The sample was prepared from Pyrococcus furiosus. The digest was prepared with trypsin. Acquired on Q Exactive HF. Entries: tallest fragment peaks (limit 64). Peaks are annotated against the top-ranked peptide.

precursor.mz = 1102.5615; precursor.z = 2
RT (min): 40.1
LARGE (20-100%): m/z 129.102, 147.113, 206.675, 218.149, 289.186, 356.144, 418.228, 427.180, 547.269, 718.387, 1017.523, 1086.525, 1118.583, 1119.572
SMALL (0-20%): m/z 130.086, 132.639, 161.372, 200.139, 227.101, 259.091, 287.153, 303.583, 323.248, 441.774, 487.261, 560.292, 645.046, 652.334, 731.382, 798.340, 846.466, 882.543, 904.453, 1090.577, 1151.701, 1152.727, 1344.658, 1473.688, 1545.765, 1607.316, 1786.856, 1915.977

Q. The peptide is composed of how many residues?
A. The peptide is 20 residues long.

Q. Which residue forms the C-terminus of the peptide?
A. Lysine (K).

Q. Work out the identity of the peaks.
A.
718.387: b6
1118.583: b10
289.186: y3
147.113: y1
218.149: y2
418.228: y4
356.144: int(PEE)
427.180: int(PEEA)
1086.525: y10
129.102: y1-H2O
547.269: y5
1017.523: b9
904.453: b8
130.086: y1-NH3
287.153: b2-NH3
227.101: int(PE)
1786.856: b16
1344.658: b12
200.139: y2-H2O
731.382: y7
259.091: int(EE)

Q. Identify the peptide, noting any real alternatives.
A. FRVVTDGEITPEEALEEAAK (prob. 99%)

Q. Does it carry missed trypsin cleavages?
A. Cleavage did not occur after R2; the total is 1.

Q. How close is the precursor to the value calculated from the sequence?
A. The calculated value is m/z 1102.5577, and the resulting error is +3.4 ppm.

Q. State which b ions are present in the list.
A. b6, b8, b9, b10, b12 and b16.